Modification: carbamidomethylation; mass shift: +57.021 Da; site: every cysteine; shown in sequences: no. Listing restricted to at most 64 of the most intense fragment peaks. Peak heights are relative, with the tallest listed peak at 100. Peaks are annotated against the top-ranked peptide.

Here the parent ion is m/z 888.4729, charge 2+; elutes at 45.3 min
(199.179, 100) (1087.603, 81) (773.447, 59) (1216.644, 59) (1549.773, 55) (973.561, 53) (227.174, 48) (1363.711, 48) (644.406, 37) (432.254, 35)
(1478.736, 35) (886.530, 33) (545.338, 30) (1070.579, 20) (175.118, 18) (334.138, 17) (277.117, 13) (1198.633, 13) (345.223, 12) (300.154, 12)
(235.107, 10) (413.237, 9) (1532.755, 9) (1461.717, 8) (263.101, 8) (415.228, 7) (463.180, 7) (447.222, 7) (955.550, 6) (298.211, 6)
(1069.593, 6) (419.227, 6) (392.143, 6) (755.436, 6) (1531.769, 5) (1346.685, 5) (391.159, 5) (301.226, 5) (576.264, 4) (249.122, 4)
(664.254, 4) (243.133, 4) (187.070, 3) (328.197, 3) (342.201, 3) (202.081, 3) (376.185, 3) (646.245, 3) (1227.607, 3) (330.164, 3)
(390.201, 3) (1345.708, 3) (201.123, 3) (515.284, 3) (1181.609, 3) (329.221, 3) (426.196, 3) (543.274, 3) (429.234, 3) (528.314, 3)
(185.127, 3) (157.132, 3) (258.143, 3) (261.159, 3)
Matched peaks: IA-28 internal (157.132), y1 (175.118), IA internal (185.127), AD internal (187.070), a2 (199.179), SI internal (201.123), NS internal (202.081), b2 (227.174), DF-28 internal (235.107), IE internal (243.133), FE-28 internal (249.122), ISG internal (258.143), DF internal (263.101), FE internal (277.117), b3 (298.211), IAD internal (300.154), y3-17 (328.197), SIE internal (330.164), ADF internal (334.138), IEV internal (342.201), y3 (345.223), FEN internal (391.159), DFE internal (392.143), b4 (413.237), y4-17 (415.228), SIEV internal (429.234), y4 (432.254), IADF internal (447.222), ADFE internal (463.180), y5-17 (528.314), y5 (545.338), y6 (644.406), y7-18 (755.436), y7 (773.447), y8 (886.530), y9-18 (955.550), y9 (973.561), y10-18 (1069.593), y10-17 (1070.579), y10 (1087.603), y11-18 (1198.633), y11 (1216.644), y12-18 (1345.708), y12-17 (1346.685), y12 (1363.711), y13-17 (1461.717), y13 (1478.736), y14-18 (1531.769), y14-17 (1532.755), y14 (1549.773)
Assignment: LIADFENSIEVISGIR - 99%
Elemental formula: C79H130N20O26
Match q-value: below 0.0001
Protein's organism: Flavobacterium johnsoniae
Order taken from the database: G14-I15

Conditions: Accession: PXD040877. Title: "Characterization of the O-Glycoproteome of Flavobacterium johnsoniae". The biological source of the sample is Flavobacterium johnsoniae UW101. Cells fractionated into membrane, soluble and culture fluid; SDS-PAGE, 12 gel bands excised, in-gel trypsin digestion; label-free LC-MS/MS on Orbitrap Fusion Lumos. Conditions of this sample: strain: UW101; material: soluble fraction; extract: SDS-PAGE gel bands, trypsin digest. For digestion, trypsin was used. Acquired on Orbitrap Fusion Lumos.